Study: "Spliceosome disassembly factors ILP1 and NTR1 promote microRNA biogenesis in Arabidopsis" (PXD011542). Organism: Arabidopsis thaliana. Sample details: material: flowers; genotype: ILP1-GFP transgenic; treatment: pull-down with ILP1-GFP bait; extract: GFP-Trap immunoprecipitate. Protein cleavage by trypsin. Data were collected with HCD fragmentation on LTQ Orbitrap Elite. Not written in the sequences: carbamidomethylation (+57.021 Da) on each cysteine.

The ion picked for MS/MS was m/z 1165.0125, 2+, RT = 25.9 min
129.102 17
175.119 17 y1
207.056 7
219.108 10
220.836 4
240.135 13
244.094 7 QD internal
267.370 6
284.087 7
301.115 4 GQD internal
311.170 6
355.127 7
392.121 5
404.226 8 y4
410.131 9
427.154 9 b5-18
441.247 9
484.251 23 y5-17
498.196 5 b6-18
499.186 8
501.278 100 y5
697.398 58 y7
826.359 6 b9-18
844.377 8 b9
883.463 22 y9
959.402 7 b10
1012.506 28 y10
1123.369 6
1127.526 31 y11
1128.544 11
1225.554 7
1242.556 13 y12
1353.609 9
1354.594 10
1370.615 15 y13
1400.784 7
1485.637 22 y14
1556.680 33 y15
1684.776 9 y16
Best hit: GSGQDAEKADQDDEGEPVPGTAR (confidence 99%)
PTMs: none; Calculated mass: 2328.0102 Da; Mass error: +0.1 ppm; Intensity explained: 73%; Bond coverage: 12 of 22; Measured neutral mass: 2328.010 Da